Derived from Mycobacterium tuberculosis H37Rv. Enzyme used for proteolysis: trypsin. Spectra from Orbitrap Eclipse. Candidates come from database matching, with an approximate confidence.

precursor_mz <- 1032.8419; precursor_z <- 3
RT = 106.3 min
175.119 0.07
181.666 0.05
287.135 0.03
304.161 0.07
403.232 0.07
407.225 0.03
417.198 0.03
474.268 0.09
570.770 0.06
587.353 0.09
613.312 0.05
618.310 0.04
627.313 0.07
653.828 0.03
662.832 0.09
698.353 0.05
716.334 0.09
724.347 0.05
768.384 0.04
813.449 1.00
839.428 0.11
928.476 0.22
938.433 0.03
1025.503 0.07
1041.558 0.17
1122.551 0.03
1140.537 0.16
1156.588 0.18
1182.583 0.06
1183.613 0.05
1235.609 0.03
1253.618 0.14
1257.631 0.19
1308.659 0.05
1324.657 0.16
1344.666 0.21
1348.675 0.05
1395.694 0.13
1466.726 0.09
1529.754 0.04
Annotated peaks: 175.119 -> y1 | 287.135 -> y2-17 | 304.161 -> y2 | 403.232 -> y3 | 407.225 -> y7^2+ | 417.198 -> b4 | 474.268 -> y4 | 570.770 -> b10^2+ | 587.353 -> y5 | 618.310 -> b11-18^2+ | 627.313 -> b11^2+ | 653.828 -> b12-18^2+ | 662.832 -> b12^2+ | 698.353 -> b13^2+ | 768.384 -> b7 | 813.449 -> y7 | 839.428 -> b8 | 928.476 -> y8 | 1025.503 -> b9 | 1041.558 -> y9 | 1140.537 -> b10 | 1156.588 -> y10 | 1235.609 -> b11-18 | 1253.618 -> b11 | 1257.631 -> y11 | 1324.657 -> b12 | 1344.666 -> y12 | 1395.694 -> b13 | 1466.726 -> b14 | 1529.754 -> y14
Sequence: TTDVLTHAWDLAAATGQSTDLDPELAVER
Chance of being right: 99%
Elemental formula: C133H210N36O49; Theoretical neutral mass: 3095.5047 Da; Measured neutral mass: 3095.504 Da